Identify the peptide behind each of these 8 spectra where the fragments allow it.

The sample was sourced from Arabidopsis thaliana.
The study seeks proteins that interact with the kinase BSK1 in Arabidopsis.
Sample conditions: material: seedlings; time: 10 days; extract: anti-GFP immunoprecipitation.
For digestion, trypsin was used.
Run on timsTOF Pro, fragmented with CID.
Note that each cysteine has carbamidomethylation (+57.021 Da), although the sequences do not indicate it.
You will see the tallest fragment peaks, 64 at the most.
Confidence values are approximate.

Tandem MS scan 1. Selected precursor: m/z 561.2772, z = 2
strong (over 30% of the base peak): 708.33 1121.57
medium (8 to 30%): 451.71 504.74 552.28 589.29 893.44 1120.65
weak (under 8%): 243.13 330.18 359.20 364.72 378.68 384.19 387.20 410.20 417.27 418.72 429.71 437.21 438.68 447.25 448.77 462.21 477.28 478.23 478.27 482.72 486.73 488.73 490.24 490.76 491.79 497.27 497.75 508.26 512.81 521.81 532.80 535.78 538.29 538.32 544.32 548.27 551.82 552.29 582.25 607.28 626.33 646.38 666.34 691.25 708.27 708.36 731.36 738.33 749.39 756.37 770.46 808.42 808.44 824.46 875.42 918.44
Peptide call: IDGKTESSER
Estimated confidence: high, 95%
Explained intensity: 30%
Observed mass: 1120.540 Da
Identified fragments: y6 708.33, y8 893.44, y9^2 504.74, prec-H2O^2 552.28, y5 607.28, y4 478.23, b5-H2O 497.27, y7-NH3^2 410.20, y8-H2O 875.42, y7^2 418.72, b7 731.36, internal-KTE 359.20

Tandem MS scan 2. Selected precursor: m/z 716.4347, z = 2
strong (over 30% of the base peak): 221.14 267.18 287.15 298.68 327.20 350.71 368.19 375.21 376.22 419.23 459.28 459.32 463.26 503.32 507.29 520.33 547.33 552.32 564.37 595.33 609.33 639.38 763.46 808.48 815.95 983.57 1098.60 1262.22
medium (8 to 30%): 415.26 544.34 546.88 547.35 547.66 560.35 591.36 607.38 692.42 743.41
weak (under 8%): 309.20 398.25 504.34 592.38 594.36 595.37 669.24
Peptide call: not identified
Observed mass: 1430.855 Da

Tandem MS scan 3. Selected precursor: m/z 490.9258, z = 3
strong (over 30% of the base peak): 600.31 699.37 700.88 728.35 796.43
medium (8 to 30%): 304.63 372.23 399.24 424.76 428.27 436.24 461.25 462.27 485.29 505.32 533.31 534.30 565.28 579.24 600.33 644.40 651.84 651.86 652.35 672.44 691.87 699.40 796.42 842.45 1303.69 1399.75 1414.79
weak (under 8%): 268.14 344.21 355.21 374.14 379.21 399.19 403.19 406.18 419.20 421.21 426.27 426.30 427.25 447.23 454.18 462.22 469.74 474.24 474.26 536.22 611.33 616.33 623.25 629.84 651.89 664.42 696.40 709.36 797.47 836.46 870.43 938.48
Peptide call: APARHPIYENFR
Estimated confidence: high, 90%
Explained intensity: 25%
Observed mass: 1469.756 Da
Identified fragments: y5 728.35, y11 1399.75, y4 565.28, y10^2+i 652.35, y10^2 651.84, y3 436.24, b4-NH3 379.21, y3-NH3 419.20, y7^2 469.74, y9^2 616.33, y7 938.48, y6^2 421.21

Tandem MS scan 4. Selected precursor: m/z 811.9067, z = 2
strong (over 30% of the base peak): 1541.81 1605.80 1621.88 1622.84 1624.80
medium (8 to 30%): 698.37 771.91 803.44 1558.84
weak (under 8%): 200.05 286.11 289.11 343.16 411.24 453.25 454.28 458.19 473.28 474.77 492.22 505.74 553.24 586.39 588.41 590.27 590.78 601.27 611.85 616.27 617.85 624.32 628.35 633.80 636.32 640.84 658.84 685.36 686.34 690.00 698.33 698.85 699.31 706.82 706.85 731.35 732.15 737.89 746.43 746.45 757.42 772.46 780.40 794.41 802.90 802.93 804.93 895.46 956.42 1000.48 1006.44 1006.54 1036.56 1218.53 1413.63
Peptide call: QVDKM(+15.99)CVCPTLKK
Estimated confidence: high, 90%
Explained intensity: 7%
Observed mass: 1621.799 Da
Identified fragments: y6 746.43, prec-H2O^2 802.90, y11^2 698.33, b4-H2O 453.25, y5 586.39, b5-NH3 601.27, b3 343.16, y10^2 640.84

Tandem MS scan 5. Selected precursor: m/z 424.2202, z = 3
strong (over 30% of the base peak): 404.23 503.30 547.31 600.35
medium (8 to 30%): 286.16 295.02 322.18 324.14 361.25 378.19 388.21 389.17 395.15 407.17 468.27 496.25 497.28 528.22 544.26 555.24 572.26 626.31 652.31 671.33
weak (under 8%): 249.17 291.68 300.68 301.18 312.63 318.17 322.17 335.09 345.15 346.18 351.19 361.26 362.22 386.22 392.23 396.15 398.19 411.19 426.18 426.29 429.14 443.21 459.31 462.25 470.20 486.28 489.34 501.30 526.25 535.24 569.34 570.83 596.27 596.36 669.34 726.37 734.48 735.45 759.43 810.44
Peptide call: GEHTFVPVTQR
Estimated confidence: high, 90%
Explained intensity: 42%
Observed mass: 1269.639 Da
Identified fragments: y5 600.35, y3 404.23, y4 503.30, b6 671.33, b4-H2O 407.17, b5 572.26, y2-NH3 286.16, b3 324.14, a5 544.26, y5-H2O^2 291.68, y3-H2O 386.22, y4-NH3 486.28, y5^2 300.68

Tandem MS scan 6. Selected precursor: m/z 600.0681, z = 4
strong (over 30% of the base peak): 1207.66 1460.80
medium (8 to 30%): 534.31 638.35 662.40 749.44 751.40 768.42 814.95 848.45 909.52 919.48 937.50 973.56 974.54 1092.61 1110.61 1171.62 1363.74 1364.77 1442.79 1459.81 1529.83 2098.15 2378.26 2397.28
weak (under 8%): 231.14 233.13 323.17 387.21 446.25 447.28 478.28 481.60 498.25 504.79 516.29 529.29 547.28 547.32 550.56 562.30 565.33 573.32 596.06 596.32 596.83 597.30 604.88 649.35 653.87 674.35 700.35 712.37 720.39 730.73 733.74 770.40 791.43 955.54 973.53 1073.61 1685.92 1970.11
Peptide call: EAVKHFGPAPGVPHSHSKPYVR
Estimated confidence: high, 90%
Explained intensity: 57%
Observed mass: 2396.243 Da
Identified fragments: y13 1460.80, y10 1207.66, y4 534.31, y9 1110.61, y6 749.44, y12 1363.74, b8-H2O 848.45, b7-H2O 751.40, y9-H2O 1092.61, y19 2098.15, b9 937.50, y5 662.40, y13-H2O 1442.79, y15^2 814.95, b9-H2O 919.48, y16 1685.92, y8 973.53, y11^2 653.87, y8-H2O 955.54, y9-NH3^2 547.28, b6 712.37

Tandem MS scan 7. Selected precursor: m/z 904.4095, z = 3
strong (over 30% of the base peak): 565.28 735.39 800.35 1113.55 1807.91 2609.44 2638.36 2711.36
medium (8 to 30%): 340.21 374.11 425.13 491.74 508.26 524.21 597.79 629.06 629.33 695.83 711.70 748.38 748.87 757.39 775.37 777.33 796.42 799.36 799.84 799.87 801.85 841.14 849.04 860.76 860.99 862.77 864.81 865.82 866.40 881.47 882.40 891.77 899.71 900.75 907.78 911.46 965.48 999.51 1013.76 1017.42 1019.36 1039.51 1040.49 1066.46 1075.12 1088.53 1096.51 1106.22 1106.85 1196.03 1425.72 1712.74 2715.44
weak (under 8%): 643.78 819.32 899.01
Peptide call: LGLTEDQIENPQSSCGSCGLGDAFR
Estimated confidence: low, 60%
Observed mass: 2710.207 Da
Identified fragments: y7 735.39, y5 565.28, b10 1113.55, b13 1425.72, b7 757.39, y16 1712.74, y15^2 799.84, b9 999.51, y9^2 491.74, b10-NH3 1096.51, b6 629.33, y4 508.26, y12^2 643.78

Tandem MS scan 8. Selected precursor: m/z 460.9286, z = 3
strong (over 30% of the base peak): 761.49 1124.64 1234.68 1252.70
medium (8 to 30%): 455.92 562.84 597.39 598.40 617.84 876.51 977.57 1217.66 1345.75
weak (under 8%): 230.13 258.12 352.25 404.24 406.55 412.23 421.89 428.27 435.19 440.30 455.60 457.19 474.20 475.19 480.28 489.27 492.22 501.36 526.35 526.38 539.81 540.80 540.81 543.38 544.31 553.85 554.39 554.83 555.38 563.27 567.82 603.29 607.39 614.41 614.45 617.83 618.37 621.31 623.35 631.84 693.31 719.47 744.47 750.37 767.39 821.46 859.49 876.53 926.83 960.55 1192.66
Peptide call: KQFTDFALVRR
Estimated confidence: very high, 99%
Explained intensity: 66%
Observed mass: 1379.764 Da
Identified fragments: y9 1124.64, y10 1252.70, y6 761.49, y10-H2O 1234.68, y8 977.57, y7 876.51, y5-NH3 597.39, y6-NH3 744.47, y8-NH3 960.55, y4-NH3 526.35, y4 543.38, b6-NH3 750.37, y7-NH3 859.49, y10-H2O^2 617.83, b3 404.24, y8-H2O^2 480.28, internal-ALVR 440.30, internal-QFTD 492.22, b6 767.39, y5 614.41, b5-NH3 603.29